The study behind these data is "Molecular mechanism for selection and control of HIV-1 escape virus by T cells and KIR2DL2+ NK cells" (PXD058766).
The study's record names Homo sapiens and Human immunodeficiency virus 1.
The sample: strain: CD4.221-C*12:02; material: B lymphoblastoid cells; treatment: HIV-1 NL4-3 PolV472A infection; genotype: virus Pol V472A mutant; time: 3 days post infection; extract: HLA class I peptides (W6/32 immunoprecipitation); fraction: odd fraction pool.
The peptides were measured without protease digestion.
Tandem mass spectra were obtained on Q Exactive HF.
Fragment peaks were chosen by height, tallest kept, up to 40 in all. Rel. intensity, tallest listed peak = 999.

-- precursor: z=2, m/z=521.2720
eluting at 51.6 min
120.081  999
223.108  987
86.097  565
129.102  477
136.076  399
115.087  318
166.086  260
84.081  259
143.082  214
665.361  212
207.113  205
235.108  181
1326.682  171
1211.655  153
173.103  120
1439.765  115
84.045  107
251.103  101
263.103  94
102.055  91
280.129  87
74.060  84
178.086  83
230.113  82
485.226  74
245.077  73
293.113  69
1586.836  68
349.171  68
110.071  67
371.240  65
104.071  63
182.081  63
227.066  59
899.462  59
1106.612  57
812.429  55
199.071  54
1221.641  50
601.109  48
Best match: AASFGKSINF
Certainty: 99%
Modified residues: none; Molecular formula: C48H72N12O14; Mass error: +0.3 ppm; Bond coverage: 5 of 9; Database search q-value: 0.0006; Species: Homo sapiens
Marked peaks: K-NH3 immonium (84.081), L/I immonium (86.097), a2 (115.087), F immonium (120.081), b2 (143.082), y1 (166.086), SF-CO internal (207.113), b3 (230.113), SF internal (235.108), y2-NH3 (263.103), y2 (280.129), y6 (665.361), y7 (812.429), y8 (899.462)
Probably co-isolated: SYEDFLDARFKTMKKDS, charge 4, m/z 521.01; its peaks: b2 (251.103), y3 (349.171), y10 (1211.655), y11 (1326.682), y12 (1439.765), y13 (1586.836)